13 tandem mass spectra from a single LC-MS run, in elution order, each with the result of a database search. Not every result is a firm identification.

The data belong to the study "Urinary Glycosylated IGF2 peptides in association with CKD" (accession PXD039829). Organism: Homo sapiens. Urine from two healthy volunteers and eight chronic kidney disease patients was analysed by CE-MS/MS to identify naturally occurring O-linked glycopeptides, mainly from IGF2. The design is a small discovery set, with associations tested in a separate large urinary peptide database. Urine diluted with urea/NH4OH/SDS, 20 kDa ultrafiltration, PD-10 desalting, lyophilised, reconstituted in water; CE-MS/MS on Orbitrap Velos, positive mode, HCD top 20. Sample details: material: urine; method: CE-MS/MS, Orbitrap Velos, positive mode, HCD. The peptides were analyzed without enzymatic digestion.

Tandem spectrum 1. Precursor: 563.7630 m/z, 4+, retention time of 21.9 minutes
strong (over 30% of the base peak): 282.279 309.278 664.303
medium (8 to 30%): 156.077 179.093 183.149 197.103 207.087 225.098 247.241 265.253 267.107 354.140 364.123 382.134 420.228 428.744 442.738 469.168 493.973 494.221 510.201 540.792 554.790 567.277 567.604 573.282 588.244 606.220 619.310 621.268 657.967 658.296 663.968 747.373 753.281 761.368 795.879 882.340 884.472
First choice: KVSREFHSHEFHSHEDML
Certainty: fairly confident
Close rivals: none found
Assignments:
b(7)++: 442.738
b(9)++: 554.790
b(10)++: 619.310
b(16)+++: 663.968
b(16)+++ isotope: 664.303
b(12)++: 761.368
b(13)-H2O++: 795.879
b(7): 884.472

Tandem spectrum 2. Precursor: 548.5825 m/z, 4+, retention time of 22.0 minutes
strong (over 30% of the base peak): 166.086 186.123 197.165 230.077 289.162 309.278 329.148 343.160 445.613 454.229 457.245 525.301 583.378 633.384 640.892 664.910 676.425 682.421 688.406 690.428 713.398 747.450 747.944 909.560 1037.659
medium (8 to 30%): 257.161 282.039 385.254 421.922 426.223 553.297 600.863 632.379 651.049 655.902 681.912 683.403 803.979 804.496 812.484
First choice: KIDNVKKARVQVVAGKKYF
Certainty: confident
Close rivals: none found
Assignments:
y(1): 166.086
int(AGK): 257.161
y(2): 329.148
int(IDN): 343.160
int(AGKK): 385.254
b(4)-NH3: 454.229
y(3): 457.245
b(5)-NH3: 553.297
b(11)-NH3++: 632.379
b(11)++: 640.892
b(12)-NH3++: 681.912
y(12)++: 683.403
y(18)+++: 688.406
b(12)++: 690.428
y(6): 713.398
y(13)++: 747.450

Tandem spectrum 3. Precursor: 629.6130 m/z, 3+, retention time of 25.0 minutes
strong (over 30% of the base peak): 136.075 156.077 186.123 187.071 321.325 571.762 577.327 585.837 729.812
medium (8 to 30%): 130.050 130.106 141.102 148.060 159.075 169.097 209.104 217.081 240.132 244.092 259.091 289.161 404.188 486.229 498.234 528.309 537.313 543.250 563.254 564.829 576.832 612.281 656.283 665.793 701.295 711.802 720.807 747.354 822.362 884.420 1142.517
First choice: GGEGKGGSDGGGSHRKEGEE
Certainty: fairly confident
Close rivals: none found
Assignments:
y(1)-H2O: 130.050
y(1): 148.060
b(3): 244.092
y(2)-H2O: 259.091
b(6): 486.229
b(7): 543.250
y(11)-NH3++: 563.254
y(11)++: 571.762
y(14)++: 701.295
y(15)-H2O++: 720.807
y(15)++: 729.812
y(6): 747.354
y(17)++: 822.362
y(7): 884.420
y(11): 1142.517

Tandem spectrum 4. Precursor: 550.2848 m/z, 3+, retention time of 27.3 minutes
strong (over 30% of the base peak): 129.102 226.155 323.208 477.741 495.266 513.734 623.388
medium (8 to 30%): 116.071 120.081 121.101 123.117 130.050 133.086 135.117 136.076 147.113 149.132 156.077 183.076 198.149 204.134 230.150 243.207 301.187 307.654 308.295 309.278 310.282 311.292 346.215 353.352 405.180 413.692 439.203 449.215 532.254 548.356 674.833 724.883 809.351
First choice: [Acetyl]-SAPDEGRRDPPKPKG
Certainty: fairly confident
Close rivals: none found
Assignments:
b(1): 130.050
b(2)-H2O: 183.076
y(2): 204.134
y(3): 301.187
int(PPK): 323.208
b(9)++: 513.734
int(PPKPK): 548.356
y(6): 623.388
b(12)++: 674.833
y(13)++: 724.883

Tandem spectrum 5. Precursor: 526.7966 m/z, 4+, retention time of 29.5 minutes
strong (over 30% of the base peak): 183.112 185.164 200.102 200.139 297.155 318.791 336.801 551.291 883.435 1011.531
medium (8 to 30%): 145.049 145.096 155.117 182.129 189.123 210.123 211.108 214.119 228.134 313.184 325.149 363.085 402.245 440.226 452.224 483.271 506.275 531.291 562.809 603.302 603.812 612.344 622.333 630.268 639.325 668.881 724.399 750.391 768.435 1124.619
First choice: QVQGGVAQLVIKGARDSHAGL
Certainty: fairly confident
Close rivals: none found
Assignments:
y(2): 189.123
int(AQ): 200.102
a(2): 200.139
b(2)-H2O: 210.123
b(2)-NH3: 211.108
int(GGV): 214.119
b(2): 228.134
int(AQL): 313.184
b(5)-H2O: 452.224
y(10)++: 506.275
b(6)-H2O: 551.291
y(11)++: 562.809
y(12)++: 612.344
b(7)-H2O: 622.333
y(13)++: 668.881
y(14)-NH3++: 724.399
b(8)-H2O: 750.391
y(15)++: 768.435
y(9): 883.435
y(10): 1011.531
y(11): 1124.619

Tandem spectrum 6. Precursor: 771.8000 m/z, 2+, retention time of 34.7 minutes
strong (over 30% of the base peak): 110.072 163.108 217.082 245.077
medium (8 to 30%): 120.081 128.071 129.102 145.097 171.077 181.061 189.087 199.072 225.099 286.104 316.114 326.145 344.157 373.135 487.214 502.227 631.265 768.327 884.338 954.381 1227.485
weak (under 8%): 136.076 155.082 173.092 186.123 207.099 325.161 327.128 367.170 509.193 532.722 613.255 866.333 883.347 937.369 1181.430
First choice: DEAGSEADHEGTHST
Certainty: confident
Close rivals: none found
Assignments:
Imm-H: 110.072
y(2)-H2O: 189.087
y(2): 207.099
a(2): 217.082
int(HS): 225.099
b(2): 245.077
b(3): 316.114
y(3)-H2O: 326.145
y(3): 344.157
b(4): 373.135
y(5): 502.227
y(6)-H2O: 613.255
y(6): 631.265
y(7): 768.327
y(8): 883.347
b(12)-H2O: 1181.430
y(12): 1227.485

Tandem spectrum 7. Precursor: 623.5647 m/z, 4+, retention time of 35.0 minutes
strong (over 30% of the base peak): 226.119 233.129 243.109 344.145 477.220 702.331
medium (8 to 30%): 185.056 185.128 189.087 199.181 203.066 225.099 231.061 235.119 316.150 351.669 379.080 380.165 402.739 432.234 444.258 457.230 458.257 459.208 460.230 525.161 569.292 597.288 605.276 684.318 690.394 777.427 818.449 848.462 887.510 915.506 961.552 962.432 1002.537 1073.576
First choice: DDILASPPRLPEPQPYPGAPHHS
Certainty: fairly confident
Close rivals: none found
Assignments:
int(LA): 185.128
a(2): 203.066
y(2)-H2O: 225.099
int(PQ): 226.119
b(2): 231.061
int(PH): 235.119
y(2): 243.109
a(3): 316.150
b(3): 344.145
y(7)++: 351.669
y(3): 380.165
b(4): 457.230
y(4)-H2O: 459.208
int(PGAPH): 460.230
y(4): 477.220
b(6)-H2O: 597.288
y(6): 605.276
y(7)-H2O: 684.318
int(PPRLPE): 690.394
y(7): 702.331

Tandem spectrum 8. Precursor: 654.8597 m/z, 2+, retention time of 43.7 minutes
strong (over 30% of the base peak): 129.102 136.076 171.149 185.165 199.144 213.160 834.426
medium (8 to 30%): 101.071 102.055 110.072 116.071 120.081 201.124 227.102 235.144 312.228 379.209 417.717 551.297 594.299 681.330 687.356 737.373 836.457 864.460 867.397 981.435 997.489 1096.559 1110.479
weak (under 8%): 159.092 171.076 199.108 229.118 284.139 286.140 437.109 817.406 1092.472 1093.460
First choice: LVVYPWTQRF
Certainty: confident
Close rivals: none found
Assignments:
Imm-Q: 101.071
Imm-F: 120.081
Imm-Y: 136.076
Imm-W: 159.092
a(2): 185.165
b(2): 213.160
int(PW): 284.139
b(3): 312.228
y(6)++: 417.717
y(4): 551.297
y(5): 737.373
y(6)-NH3: 817.406
y(6): 834.426
y(7): 997.489
y(8): 1096.559
Probably co-isolated: VVENGESSQGRF, 2+, precursor 654.81. Ions: b(2) 199.144, y(3) 379.209, y(5) 594.299, y(6) 681.330, y(8) 867.397, y(9) 981.435, y(10) 1110.479

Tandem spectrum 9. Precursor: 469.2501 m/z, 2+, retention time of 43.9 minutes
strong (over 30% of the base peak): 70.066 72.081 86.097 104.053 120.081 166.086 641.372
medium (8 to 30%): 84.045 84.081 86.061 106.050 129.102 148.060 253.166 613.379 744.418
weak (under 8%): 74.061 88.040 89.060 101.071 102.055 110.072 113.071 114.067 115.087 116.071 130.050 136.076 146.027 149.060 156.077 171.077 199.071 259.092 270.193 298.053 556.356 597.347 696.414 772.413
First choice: IRVGGTGMF
Certainty: tentative
Close rivals: none found
Assignments:
Imm-V: 72.081
Imm-T: 74.061
Imm-L/I: 86.097
Imm-M: 104.053
Imm-F: 120.081
y(1): 166.086
b(2)-NH3: 253.166
b(2): 270.193
a(7): 613.379
b(7): 641.372
a(8): 744.418
b(8): 772.413

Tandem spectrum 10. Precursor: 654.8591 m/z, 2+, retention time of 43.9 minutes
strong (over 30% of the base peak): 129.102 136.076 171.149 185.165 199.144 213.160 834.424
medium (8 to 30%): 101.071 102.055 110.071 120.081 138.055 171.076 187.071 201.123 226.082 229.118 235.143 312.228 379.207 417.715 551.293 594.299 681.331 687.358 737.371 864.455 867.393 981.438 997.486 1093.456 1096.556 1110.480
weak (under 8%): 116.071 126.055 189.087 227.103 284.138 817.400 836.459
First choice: LVVYPWTQRF
Certainty: confident
Close rivals: none found
Assignments:
Imm-Q: 101.071
Imm-F: 120.081
Imm-Y: 136.076
a(2): 185.165
b(2): 213.160
int(PW): 284.138
b(3): 312.228
y(6)++: 417.715
y(4): 551.293
y(5): 737.371
y(6)-NH3: 817.400
y(6): 834.424
y(7): 997.486
y(8): 1096.556
Probably co-isolated: VVENGESSQGRF, 2+, precursor 654.81. Ions: b(2) 199.144, y(3) 379.207, y(5) 594.299, y(6) 681.331, y(8) 867.393, y(9) 981.438, y(10) 1110.480

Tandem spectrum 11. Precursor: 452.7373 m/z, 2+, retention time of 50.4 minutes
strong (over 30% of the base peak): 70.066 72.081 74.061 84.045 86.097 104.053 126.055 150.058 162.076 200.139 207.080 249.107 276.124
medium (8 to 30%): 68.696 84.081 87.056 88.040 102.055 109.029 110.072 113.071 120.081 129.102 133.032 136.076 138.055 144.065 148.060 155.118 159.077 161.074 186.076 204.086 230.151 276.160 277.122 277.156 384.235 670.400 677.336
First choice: NIRVGGTGM
Certainty: tentative
Close rivals: none found
Assignments:
Imm-V: 72.081
Imm-T: 74.061
Imm-L/I: 86.097
a(1): 87.056
Imm-M: 104.053
y(1): 150.058
a(2): 200.139
y(2): 207.080
b(3): 384.235
y(7): 677.336

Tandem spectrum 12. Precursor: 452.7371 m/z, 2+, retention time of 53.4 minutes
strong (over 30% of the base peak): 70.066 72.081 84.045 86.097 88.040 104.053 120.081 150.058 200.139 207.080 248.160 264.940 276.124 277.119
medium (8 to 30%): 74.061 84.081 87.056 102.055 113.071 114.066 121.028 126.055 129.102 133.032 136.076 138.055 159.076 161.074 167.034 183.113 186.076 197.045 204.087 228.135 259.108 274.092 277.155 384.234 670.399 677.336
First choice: NIRVGGTGM
Certainty: tentative
Close rivals: none found
Assignments:
Imm-V: 72.081
Imm-T: 74.061
Imm-L/I: 86.097
a(1): 87.056
Imm-M: 104.053
y(1): 150.058
a(2): 200.139
y(2): 207.080
b(2): 228.135
b(3): 384.234
y(7): 677.336

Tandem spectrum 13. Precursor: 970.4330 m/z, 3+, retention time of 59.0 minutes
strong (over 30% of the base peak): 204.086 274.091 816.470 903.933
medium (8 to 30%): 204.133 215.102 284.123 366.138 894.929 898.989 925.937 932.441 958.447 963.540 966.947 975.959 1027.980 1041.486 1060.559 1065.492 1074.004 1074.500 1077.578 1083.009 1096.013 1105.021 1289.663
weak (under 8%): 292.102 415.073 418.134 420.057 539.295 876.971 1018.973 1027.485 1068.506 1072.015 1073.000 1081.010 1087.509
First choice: not identified